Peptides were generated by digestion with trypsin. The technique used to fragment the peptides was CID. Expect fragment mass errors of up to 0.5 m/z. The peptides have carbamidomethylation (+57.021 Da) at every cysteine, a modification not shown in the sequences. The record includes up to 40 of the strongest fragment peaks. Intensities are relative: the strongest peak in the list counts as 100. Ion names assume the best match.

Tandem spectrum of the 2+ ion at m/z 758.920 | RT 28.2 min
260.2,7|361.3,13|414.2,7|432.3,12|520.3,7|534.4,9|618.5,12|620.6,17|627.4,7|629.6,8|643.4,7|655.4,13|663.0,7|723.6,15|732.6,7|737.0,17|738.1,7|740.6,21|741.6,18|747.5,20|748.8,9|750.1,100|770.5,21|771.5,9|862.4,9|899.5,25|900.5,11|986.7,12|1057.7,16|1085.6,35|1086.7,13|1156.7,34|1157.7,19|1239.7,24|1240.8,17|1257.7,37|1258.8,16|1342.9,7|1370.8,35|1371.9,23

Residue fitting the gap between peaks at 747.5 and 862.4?
Measured gap 114.9 versus residue mass 115.0: a match to aspartate (D).

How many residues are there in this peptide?
Residues: 15.

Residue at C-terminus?
It is lysine (K).

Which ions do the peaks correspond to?
* 260.2 = y2
* 361.3 = y3
* 414.2 = y4-18
* 432.3 = y4
* 618.5 = y6
* 627.4 = a7
* 629.6 = b13^2
* 655.4 = b7
* 747.5 = y7
* 750.1 = prec-18^2
* 770.5 = b8
* 771.5 = b8 M+1
* 862.4 = y8
* 899.5 = b9
* 900.5 = b9 M+1
* 986.7 = b10
* 1085.6 = b11
* 1086.7 = b11 M+1
* 1156.7 = b12
* 1157.7 = b12 M+1
* 1239.7 = b13-18
* 1240.8 = b13-18 M+1
* 1257.7 = b13
* 1258.8 = b13 M+1
* 1342.9 = a14
* 1370.8 = b14
* 1371.9 = b14 M+1

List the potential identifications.
GGASLLRDESVATLK
Probability: 99%
Could also be: none close

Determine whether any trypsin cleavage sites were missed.
1 altogether: after R7.

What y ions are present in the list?
y2, y3, y4, y6, y7 and y8.